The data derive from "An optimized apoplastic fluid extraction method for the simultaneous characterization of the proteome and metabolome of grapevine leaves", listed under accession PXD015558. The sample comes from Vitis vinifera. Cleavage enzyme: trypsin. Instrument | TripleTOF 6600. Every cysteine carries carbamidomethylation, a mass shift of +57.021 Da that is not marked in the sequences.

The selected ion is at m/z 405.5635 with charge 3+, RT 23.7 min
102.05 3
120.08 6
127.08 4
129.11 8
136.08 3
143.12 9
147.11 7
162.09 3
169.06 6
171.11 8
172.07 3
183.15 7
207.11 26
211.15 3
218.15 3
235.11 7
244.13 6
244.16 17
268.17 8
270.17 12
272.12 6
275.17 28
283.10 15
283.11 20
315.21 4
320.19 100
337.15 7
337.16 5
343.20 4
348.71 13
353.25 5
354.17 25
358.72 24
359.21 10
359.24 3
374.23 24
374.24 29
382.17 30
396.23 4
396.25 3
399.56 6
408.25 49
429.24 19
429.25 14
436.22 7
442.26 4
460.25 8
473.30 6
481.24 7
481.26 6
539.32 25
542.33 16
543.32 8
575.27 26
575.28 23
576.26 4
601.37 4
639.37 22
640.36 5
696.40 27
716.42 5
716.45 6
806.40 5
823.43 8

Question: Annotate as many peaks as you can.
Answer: 102.05: a1; 147.11: y1; 169.06: b2-H2O; 218.15: y2; 275.17: y3; 283.11: b3-H2O; 343.20: internal-VDK; 358.72: y7++; 359.21: y7++ iso1; 374.24: y4; 382.17: b4-H2O; 399.56: p-H2O+++; 408.25: y8++; 442.26: internal-VVDK; 473.30: y5; 481.24: b5-H2O; 543.32: y11++; 716.42: y7; 823.43: b8-H2O

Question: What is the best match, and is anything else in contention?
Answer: EGNVVDKVVGAK
Match confidence: 0.99

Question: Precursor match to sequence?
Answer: Compared with the calculated m/z (405.5628), the error amounts to +1.7 ppm.

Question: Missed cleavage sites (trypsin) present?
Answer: 1 altogether: after K7.

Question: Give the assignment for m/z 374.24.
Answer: The peak at m/z 374.24 is assigned to y4, which represents the last 4 residues (VGAK), charge 1+.

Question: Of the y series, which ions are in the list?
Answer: y1, y2, y3, y4, y5, y7, y8 and y11.